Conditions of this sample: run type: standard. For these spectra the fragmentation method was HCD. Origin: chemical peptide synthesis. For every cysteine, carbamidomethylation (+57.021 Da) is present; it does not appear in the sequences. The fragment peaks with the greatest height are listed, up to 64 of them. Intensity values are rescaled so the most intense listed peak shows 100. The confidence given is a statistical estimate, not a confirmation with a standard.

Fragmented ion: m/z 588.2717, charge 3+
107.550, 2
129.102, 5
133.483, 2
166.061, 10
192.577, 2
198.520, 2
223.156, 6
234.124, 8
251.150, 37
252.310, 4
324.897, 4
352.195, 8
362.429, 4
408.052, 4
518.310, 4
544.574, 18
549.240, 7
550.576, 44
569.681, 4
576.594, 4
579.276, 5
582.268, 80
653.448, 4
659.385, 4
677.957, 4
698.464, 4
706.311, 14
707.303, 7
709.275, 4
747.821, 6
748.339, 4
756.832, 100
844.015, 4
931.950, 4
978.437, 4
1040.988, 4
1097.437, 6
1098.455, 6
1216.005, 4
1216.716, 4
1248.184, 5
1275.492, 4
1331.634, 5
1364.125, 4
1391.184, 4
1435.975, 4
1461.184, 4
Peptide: IHTGEKPYQCGQCGK - fairly confident
Mods: only the fixed ones; Chemical formula: C73H115N23O24S2; Theoretical neutral mass: 1761.7927 Da; Explained intensity: 66%; Neutral mass: 1761.793 Da; Residues the ladder does not order: G4-K6, P7-Q9, G11-K15
Fragment ions: y1-H2O 129.102, a2 223.156, b2 251.150, b3 352.195, y5 549.240, y14³⁺ 550.576, precursor-H2O³⁺ 582.268, y12²⁺ 706.311, y6 709.275, y13-H2O²⁺ 747.821, y13²⁺ 756.832, y9 1097.437